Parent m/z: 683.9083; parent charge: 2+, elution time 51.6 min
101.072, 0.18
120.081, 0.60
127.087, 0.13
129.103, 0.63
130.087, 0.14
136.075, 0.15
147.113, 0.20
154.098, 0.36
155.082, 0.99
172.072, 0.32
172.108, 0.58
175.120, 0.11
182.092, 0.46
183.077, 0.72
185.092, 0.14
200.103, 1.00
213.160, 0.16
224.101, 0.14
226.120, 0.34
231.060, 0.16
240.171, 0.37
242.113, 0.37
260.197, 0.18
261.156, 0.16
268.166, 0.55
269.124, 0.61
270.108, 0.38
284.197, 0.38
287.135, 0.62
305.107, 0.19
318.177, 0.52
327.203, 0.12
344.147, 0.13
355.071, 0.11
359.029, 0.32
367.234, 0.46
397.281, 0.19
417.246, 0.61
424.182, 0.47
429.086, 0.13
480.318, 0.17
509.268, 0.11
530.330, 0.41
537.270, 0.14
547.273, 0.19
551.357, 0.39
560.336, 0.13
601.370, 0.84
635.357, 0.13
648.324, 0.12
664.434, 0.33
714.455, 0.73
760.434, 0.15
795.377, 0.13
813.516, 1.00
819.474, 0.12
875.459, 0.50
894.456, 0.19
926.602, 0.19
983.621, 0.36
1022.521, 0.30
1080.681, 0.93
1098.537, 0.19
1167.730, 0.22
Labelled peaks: 147.11 is y1, 261.16 is y2, 318.18 is y3, 417.25 is y4, 530.33 is y5, 601.37 is y6, 714.46 is y7, 813.52 is y8, 926.60 is y9, 983.62 is y10, 1080.68 is y11, 200.10 is b2, 287.14 is b3, 129.10 is y1-H2O, 130.09 is y1-NH3, 182.09 is b2-H2O, 183.08 is b2-NH3, 269.12 is b3-H2O, 270.11 is b3-NH3, 424.18 is b5-NH3, 537.27 is b6-NH3, 635.36 is b7-H2O, 819.47 is b9-H2O, 101.07 is a1, 172.11 is a2, 127.09 is internal PG-CO, 155.08 is internal PG, 172.07 is internal GN, 185.09 is internal SP, 213.16 is internal IV, 224.10 is internal SPG-H2O, 242.11 is internal SPG, 268.17 is internal PGI, 284.20 is internal VIA, 367.23 is internal PGIV, 397.28 is internal IVIA, 480.32 is internal PGIVI, 551.36 is internal PGIVIA
Best match: QASPGIVIALVGNK
Reliability: high
Also possible: none in contention
Modifications: none
Error: +3.0 ppm
Intensity explained: 74%
Bond coverage: 12 of 13
Source protein: Vacuolar protein sorting-associated protein 21 (SMACR_02172, A0A8S8ZRD8)
Position in protein: 113-126

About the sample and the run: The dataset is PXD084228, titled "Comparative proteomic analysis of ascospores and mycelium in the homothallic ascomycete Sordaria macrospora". The sample under study is from Sordaria macrospora. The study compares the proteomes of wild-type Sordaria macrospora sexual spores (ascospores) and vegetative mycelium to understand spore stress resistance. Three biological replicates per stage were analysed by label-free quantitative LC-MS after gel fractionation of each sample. Experimental condition: genotype: wild type; medium: SWG medium. Proteolysis was carried out with trypsin. Tandem mass spectra were obtained on Q Exactive HF by means of HCD fragmentation.